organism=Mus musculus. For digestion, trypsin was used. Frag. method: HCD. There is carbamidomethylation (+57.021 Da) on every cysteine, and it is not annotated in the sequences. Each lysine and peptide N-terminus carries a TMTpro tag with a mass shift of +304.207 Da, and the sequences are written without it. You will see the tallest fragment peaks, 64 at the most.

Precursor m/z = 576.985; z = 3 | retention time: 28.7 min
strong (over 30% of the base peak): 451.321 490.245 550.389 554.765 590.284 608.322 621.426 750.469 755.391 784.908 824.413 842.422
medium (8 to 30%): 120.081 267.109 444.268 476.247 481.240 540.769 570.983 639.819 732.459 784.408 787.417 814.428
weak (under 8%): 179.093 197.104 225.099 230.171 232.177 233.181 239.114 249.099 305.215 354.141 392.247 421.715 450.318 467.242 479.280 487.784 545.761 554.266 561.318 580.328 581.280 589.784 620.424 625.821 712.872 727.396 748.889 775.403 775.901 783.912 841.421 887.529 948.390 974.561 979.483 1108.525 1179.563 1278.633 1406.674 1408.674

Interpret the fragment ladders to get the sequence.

Precursor: m/z 576.985; charge: 3+; neutral mass: 1727.933 Da.

From the C-terminus, the y series, with water plus one proton (19.018) as its origin:
y1 451.321: +432.303 = K(+304.21)
y2 550.389: +99.068 = V
y3 621.426: +71.037 = A
y4 750.469: +129.043 = E
y5 887.529: +137.060 = H
y6 974.561: +87.032 = S
Beyond the last y ion, up to the whole peptide (MH+): 754.38 = a stretch that the mass alone does not identify

The b ladder begins at 1.007 (a proton) and is read from the N-terminus:
b1 392.247: +391.240 = S with the terminal +304.21
b2 479.280: +87.033 = S
b3 608.322: +129.042 = E
b4 755.391: +147.069 = F
b5 842.422: +87.031 = S
b6 979.483: +137.061 = H
b7 1108.525: +129.042 = E
b8 1179.563: +71.038 = A
b9 1278.633: +99.070 = V
MH+ less water exceeds the last b ion by 432.30, corresponding to K(+304.21)

The peptide comes out as SSEFSHEAVK, calculated mass 1727.934 Da.

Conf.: confident, 99%
Peak assignments: 554.77 b(7)^2 | 842.42 b(5) | 621.43 y(3) | 451.32 y(1) | 590.28 b(8)^2 | 750.47 y(4) | 550.39 y(2) | 490.25 b(6)^2 | 755.39 b(4) | 608.32 b(3) | 824.41 b(5)-H2O | 481.24 b(6)-H2O^2 | 570.98 precursor-H2O^3 | 444.27 y(5)^2 | 639.82 b(9)^2 | 120.08 imm(F) | 732.46 y(4)-H2O | 267.11 internal-HE | 814.43 a(5) | 727.40 a(4) | 887.53 y(5) | 197.10 internal-SH-CO | 545.76 b(7)-H2O^2 | 225.10 internal-SH | 979.48 b(6) | 581.28 b(8)-H2O^2 | 561.32 y(7)^2 | 305.22 intact tag | 487.78 y(6)^2 | 974.56 y(6) | 1108.53 b(7) | 354.14 internal-SHE | 1179.56 b(8) | 580.33 a(3) | 392.25 b(1) | 1278.63 b(9) | 479.28 b(2) | 249.10 internal-HE-H2O | 239.11 internal-HE-CO